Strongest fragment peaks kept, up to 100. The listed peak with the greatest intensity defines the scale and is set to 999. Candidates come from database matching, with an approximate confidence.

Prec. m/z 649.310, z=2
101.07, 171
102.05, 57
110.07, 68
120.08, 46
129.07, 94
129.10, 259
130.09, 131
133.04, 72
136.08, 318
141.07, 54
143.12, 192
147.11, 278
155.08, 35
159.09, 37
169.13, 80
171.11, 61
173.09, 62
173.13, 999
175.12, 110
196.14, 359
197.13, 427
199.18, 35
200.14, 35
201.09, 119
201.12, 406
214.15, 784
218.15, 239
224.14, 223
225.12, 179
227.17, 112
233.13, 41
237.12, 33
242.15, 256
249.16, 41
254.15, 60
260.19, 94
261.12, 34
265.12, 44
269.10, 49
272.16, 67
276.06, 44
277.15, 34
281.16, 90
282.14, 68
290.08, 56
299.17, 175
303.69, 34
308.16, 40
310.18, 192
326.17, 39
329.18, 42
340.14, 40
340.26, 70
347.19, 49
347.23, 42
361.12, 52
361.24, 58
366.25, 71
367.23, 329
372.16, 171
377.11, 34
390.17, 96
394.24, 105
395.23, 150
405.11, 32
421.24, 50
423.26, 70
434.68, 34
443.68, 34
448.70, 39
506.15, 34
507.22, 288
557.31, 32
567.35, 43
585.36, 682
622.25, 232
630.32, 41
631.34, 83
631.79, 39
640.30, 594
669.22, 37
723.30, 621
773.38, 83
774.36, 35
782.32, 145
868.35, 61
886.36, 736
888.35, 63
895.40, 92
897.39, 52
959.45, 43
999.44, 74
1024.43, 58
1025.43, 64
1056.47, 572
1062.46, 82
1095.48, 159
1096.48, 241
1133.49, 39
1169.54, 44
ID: QLGLYTDC(cam)EAK
Probability: 99%
PTMs: carbamidomethylation on C8
Elemental formula: C55H88N14O20S
Monoisotopic mass: 1296.6020 Da
Explained intensity: 58%
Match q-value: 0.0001
Residues the ladder does not order: none
Interpreted peaks: [(101.07, "a1"), (102.05, "E immonium"), (129.10, "y1-H2O"), (130.09, "y1-NH3"), (133.04, "C(cam) immonium"), (136.08, "Y immonium"), (143.12, "LG-CO internal"), (147.11, "y1"), (171.11, "LG internal"), (173.09, "EA-CO internal"), (200.14, "y2-H2O"), (201.09, "EA internal"), (201.12, "y2-NH3"), (214.15, "a2"), (218.15, "y2"), (224.14, "b2-H2O"), (225.12, "b2-NH3"), (237.12, "YT-CO internal"), (242.15, "b2"), (249.16, "LY-CO internal"), (265.12, "YT internal"), (276.06, "DC(cam) internal"), (277.15, "LY internal"), (281.16, "b3-H2O"), (282.14, "b3-NH3"), (290.08, "C(cam)E internal"), (299.17, "b3"), (329.18, "y3-H2O"), (347.19, "y3"), (361.12, "C(cam)EA internal"), (377.11, "TDC(cam) internal"), (394.24, "b4-H2O"), (395.23, "b4-NH3"), (405.11, "DC(cam)E internal"), (434.68, "y7-H2O++"), (443.68, "y7++"), (507.22, "y4"), (557.31, "b5-H2O"), (622.25, "y5"), (640.30, "parent-H2O++"), (723.30, "y6"), (773.38, "b7-H2O"), (774.36, "b7-NH3"), (868.35, "y7-H2O"), (886.36, "y7"), (999.44, "y8"), (1056.47, "y9"), (1062.46, "b9-H2O"), (1133.49, "b10-H2O"), (1169.54, "y10")]
Looks chimeric with: TVAEIC(cam)C(cam)DSLK/2 at m/z 648.30, with y2 260.19, b3 272.16, y3 347.23, y6 782.32, y7 895.40, y9 1095.48

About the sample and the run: The sample originates from Arabidopsis thaliana. Sample conditions: material: anthers; time: flower stage 12-15; genotype: QQS overexpression (35S:QQS-Flag); extract: anti-FLAG immunoprecipitation. Proteins were cut into peptides with trypsin. MS instrument: LTQ | fragmentation: HCD.